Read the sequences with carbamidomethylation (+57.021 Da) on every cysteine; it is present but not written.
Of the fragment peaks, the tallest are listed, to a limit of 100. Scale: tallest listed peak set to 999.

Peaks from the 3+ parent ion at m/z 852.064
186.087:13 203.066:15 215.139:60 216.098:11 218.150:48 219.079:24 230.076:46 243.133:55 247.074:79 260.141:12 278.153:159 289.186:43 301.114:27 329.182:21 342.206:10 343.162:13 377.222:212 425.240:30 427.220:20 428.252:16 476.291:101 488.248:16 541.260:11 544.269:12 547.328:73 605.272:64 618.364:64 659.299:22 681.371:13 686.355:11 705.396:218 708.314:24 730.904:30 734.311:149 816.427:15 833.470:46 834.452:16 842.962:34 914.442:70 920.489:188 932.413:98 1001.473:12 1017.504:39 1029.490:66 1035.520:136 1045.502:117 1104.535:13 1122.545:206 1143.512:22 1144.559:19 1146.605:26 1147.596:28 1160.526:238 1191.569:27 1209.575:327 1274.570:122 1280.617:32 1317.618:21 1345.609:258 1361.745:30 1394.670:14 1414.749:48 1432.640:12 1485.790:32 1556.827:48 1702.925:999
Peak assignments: int(NA) (186.087), int(SD) (203.066), int(TL) (215.139), int(SQ) (216.098), a2 (219.079), int(DN) (230.076), b2 (247.074), y2-H2O (260.141), y2 (278.153), int(DNA) (301.114), int(SAAV) (329.182), int(LDN) (343.162), y3 (377.222), int(PTLD) (427.220), y4 (476.291), int(TTRE) (488.248), int(PTLDN) (541.260), y5 (547.328), b5 (605.272), y6 (618.364), y7 (705.396), b13-NH3^2 (708.314), b6 (734.311), y8-NH3 (816.427), y9 (920.489), b8 (932.413), y10-H2O (1017.504), y10 (1035.520), b9 (1045.502), y11-H2O (1104.535), y11 (1122.545), b10-NH3 (1143.512), b10 (1160.526), y12-H2O (1191.569), y12 (1209.575), b11 (1274.570), y13 (1280.617), a12 (1317.618), b12 (1345.609), y14 (1394.670), b13 (1432.640)
Possible peptides:
#1 MDTTREPTLDNASSDSQSAAVVMK	almost certain
PTMs: none
Chemical formula: C102H172N30O42S2
Explained intensity: 65%
Bond coverage: 17 of 23
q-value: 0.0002
Organism: Nitrososphaera viennensis
Residues whose order the peaks leave open: M1-D2, T3-R5, P7-T8, S16-Q17, M23-K24

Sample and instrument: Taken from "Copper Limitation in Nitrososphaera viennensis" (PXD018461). Source species: Nitrososphaera viennensis EN76. The sample: strain: EN76; material: cells; treatment: copper limitation (TETA chelator); time: 13 days; extract: TRIzol protein extract. Digestion: trypsin. The instrument in this experiment was Q Exactive Plus. Multiply charged fragments may be listed at their singly charged m/z, since the data were charge-deconvoluted.